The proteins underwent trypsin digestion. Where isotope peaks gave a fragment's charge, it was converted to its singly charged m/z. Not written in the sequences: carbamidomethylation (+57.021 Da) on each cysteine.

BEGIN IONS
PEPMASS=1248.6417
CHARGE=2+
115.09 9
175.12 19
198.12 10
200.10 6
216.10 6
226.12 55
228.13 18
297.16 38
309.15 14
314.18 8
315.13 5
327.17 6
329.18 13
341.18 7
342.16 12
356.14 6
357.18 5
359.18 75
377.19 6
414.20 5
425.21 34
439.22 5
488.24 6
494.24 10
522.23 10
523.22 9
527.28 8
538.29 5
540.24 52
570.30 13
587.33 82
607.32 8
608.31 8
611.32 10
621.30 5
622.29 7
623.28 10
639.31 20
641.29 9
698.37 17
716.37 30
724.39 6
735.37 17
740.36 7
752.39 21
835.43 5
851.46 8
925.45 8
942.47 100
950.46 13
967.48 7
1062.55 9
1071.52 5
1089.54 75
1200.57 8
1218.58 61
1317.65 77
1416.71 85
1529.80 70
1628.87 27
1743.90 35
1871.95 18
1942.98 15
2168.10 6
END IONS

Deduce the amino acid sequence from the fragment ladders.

Precursor: m/z 1248.6417; charge: 2+; neutral mass: 2495.269 Da.

From the C-terminus, the y series, with water plus one proton (19.018) as its origin:
y1 175.12: +156.10 = R
y? 377.19: +202.07 = a gap that fits A + M, or D + S (order open)
y? 587.33: +210.14 = a gap that fits L/I + P (order open)
y? 716.37: +129.04 = E
y? 942.47: +226.10 = a gap that fits E + P (order open)
y? 1089.54: +147.07 = F
y? 1218.58: +129.04 = E
y? 1317.65: +99.07 = V
y? 1416.71: +99.06 = V
y? 1529.80: +113.09 = L/I
y? 1628.87: +99.07 = V
y? 1743.90: +115.03 = D
y? 1871.95: +128.05 = Q
y? 1942.98: +71.03 = A
y? 2168.10: +225.12 = a gap that fits P + Q (order open)
From the final y ion to the whole peptide (MH+): 328.18 = unidentified residues

Here is the b series, read from the N-terminus and starting from a proton (1.007):
b2 228.13: +227.12 = a gap that fits A + R, or L/I + N, or Q + V (order open)
b3 329.18: +101.05 = T
b? 967.48: +638.30 = unidentified residues

These steps get as far as {227.12}T{225.12}AQDVLVVEF{226.10}E{210.14}{202.07}R, leaving the gaps open. L stands for leucine or isoleucine, which have the same mass.

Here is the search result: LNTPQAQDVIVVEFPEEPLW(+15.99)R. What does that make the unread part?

LN accounts for the 227.12 gap (calc. 227.127).
PQ accounts for the 225.12 gap (calc. 225.111).
PE accounts for the 226.10 gap (calc. 226.095).
PL accounts for the 210.14 gap (calc. 210.137).
W(+15.99) accounts for the 202.07 gap (calc. 202.074).
Whole peptide: calculated 2495.270 Da, measured 2495.269.

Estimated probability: 90%
Interpreted peaks:
175.12	y(1)
377.19	y(2)
587.33	y(4)
716.37	y(5)
942.47	y(7)
1089.54	y(8)
1218.58	y(9)
1317.65	y(10)
1416.71	y(11)
1529.80	y(12)
1628.87	y(13)
1743.90	y(14)
1871.95	y(15)
1942.98	y(16)
2168.10	y(18)
228.13	b(2)
329.18	b(3)
967.48	b(9)
359.18	y(2)-H2O
570.30	y(4)-NH3
925.45	y(7)-NH3
1071.52	y(8)-H2O
1200.57	y(9)-H2O
607.32	b(6)-H2O
608.31	b(6)-NH3
950.46	b(9)-NH3
1062.55	b(10)-H2O
198.12	int. PQ-CO
200.10	int. QA
216.10	int. NT
226.12	int. PQ
297.16	int. PQA
309.15	int. TPQ-H2O
315.13	int. AQD
327.17	int. TPQ
356.14	int. PEE
414.20	int. AQDV
425.21	int. PQAQ
540.24	int. PQAQD
639.31	int. PQAQDV